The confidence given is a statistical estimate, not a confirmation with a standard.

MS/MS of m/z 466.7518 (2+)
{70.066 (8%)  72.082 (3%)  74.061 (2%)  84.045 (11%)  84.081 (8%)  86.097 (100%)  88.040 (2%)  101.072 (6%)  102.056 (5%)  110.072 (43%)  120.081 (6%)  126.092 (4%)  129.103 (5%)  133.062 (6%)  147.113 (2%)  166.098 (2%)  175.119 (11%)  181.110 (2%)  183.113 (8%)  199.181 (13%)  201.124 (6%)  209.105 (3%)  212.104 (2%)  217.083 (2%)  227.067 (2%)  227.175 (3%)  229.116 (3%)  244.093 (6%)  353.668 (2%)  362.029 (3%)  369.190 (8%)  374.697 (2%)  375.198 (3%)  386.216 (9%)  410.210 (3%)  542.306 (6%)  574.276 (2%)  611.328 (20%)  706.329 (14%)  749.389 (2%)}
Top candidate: LLGSSHYR
Match confidence: 0.90
Modifications: none; Elemental formula: C41H65N13O12; Explained intensity: 55%; Bonds covered: 3 of 7; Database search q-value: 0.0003; Stretches of unproven order: G3-Y7
Fragment matches: immonium L/I = 86.097, immonium H = 110.072, y1 = 175.119, a2 = 199.181, b2 = 227.175, y6^2+ = 353.668, y7^2+ = 410.210, y6 = 706.329

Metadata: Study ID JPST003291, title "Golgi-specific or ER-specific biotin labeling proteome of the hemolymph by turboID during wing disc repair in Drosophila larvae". Sample from Drosophila melanogaster. Sample details: material: larval hemolymph; genotype: fat body Mgat2-V5-TurboID (Golgi-targeted); treatment: wing disc ablation. Enzyme used for proteolysis: trypsin. For these measurements the instrument was Q Exactive and fragmentation was done by HCD.